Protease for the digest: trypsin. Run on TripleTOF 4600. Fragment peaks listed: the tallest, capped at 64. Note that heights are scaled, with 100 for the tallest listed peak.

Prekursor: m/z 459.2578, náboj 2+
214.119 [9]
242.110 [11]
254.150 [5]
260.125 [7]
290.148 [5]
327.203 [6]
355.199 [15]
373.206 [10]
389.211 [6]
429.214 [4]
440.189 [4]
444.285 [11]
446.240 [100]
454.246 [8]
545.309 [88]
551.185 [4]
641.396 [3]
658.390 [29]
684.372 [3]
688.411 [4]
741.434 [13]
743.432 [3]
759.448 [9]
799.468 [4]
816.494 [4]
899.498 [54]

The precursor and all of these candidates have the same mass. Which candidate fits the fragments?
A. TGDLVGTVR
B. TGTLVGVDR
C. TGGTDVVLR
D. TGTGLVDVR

B

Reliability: 0.99
Fragment assignments: 242.110 (b3-H2O) | 260.125 (b3) | 290.148 (y2) | 355.199 (b4-H2O) | 373.206 (b4) | 389.211 (y3) | 429.214 (y4-NH3) | 446.240 (y4) | 545.309 (y5) | 658.390 (y6) | 741.434 (y7-H2O) | 759.448 (y7)